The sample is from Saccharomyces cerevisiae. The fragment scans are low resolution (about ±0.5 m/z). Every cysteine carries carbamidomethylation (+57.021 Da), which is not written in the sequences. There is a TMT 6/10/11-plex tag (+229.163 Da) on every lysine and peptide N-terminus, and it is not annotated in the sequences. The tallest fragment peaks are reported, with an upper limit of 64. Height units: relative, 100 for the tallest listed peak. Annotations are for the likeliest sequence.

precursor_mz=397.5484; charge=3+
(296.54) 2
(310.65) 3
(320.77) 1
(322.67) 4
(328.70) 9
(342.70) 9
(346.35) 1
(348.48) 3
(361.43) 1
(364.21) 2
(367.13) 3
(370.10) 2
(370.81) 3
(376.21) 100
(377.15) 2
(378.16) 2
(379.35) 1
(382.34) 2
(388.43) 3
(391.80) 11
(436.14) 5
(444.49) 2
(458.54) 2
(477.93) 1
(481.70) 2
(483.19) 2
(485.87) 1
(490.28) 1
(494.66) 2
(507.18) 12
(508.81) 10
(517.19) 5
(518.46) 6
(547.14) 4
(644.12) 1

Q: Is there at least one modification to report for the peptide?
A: Yes, record oxidation on M1.

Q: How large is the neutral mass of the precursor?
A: By the relation M = (m/z − 1.00728) × 3, M is 1189.623 Da.

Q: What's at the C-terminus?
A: Arginine [R].

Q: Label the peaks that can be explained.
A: y3 436.14 | y4 507.18 | y5^2 322.67 | b4^2 342.70 | b7^2 508.81 | prec-H2O^3 391.80

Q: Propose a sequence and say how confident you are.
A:
#1 M[Oxidation]LGHANFR, 99%

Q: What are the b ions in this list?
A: b4 and b7.

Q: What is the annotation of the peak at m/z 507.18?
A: The m/z 507.18 peak is y4, meaning the last 4 residues (ANFR), charge 1+.

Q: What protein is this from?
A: Transposon Ty2-LR2 Gag-Pol polyprotein (TY2B-LR2, P0C2J5), residues 597 to 604; it is shared, with other genes numbering 11.

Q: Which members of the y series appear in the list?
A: y3, y4 and y5.